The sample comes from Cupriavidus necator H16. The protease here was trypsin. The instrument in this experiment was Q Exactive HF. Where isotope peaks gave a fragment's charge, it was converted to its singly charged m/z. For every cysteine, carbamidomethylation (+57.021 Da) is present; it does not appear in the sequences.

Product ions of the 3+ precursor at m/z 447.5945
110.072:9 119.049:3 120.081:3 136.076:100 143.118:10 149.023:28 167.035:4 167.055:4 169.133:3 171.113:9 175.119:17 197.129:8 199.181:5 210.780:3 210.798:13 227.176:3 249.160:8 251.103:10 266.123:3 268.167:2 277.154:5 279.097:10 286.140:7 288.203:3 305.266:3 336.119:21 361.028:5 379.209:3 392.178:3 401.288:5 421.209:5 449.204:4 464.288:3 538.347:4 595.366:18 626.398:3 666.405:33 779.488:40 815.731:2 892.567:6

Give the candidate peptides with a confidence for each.
LGDYILAGHLLR
Est. probability: 0.99
Not ruled out: nothing close

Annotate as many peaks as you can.
175.12 is y1, 288.20 is y2, 401.29 is y3, 538.35 is y4, 595.37 is y5, 666.41 is y6, 779.49 is y7, 892.57 is y8, 171.11 is b2, 286.14 is b3, 449.20 is b4, 143.12 is a2, 421.21 is a4, 199.18 is IL-CO internal, 227.18 is IL internal, 249.16 is YI-CO internal, 251.10 is DY-CO internal, 266.12 is AGH internal, 277.15 is YI internal, 279.10 is DY internal, 336.12 is GDY internal, 379.21 is LAGH internal, 110.07 is immonium H, 136.08 is immonium Y

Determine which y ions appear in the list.
y1, y2, y3, y4, y5, y6, y7 and y8.

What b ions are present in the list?
b2, b3 and b4.